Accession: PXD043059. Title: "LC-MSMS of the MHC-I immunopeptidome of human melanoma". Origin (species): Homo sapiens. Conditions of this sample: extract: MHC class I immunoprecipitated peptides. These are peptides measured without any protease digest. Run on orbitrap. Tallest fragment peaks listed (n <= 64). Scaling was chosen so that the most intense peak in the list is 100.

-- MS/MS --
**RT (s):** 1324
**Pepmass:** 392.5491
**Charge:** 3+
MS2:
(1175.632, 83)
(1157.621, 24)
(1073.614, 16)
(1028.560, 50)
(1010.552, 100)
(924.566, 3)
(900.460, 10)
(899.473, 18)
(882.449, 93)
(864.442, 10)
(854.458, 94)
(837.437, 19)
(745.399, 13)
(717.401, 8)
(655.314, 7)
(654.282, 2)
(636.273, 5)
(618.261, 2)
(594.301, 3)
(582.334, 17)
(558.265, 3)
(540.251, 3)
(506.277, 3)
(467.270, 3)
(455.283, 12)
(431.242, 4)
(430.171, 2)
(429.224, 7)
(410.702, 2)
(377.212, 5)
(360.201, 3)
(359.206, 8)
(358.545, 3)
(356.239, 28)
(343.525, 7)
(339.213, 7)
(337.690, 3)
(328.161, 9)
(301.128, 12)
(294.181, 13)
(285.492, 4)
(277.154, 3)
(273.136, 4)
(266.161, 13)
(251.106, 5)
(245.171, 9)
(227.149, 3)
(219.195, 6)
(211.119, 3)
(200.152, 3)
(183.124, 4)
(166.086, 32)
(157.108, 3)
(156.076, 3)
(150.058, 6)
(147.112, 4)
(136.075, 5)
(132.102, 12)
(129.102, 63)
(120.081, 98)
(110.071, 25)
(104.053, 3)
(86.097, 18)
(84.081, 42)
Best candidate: RAKPEYHKF (99%)
Modified residues: none; Formula: C55H82N16O13; Monoisotopic mass: 1174.6247 Da; Precursor mass error: +0.6 ppm; Explained intensity: 68%; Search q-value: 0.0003; From protein: Vigilin (HDLBP, Q00341); Organism: Homo sapiens; Measured neutral mass: 1174.625 Da; Residues whose order the peaks leave open: R1-K3
Fragment ions:
Imm-K-NH3: 84.081
Imm-H: 110.071
Imm-F: 120.081
Imm-Y: 136.075
y1: 166.086
a2: 200.152
b2-NH3: 211.119
b4++: 227.149
HK internal: 266.161
YH-CO internal: 273.136
y2-NH3: 277.154
y2: 294.181
YH internal: 301.128
b3-NH3: 339.213
b3: 356.239
y6++: 410.702
YHK internal: 429.224
EYH internal: 430.171
y3: 431.242
EYHK internal: 558.265
b5: 582.334
y4: 594.301
PEYHK internal: 655.314
a6: 717.401
b6: 745.399
a7: 854.458
b7-H2O: 864.442
b7: 882.449
b8: 1010.552
parent: 1175.632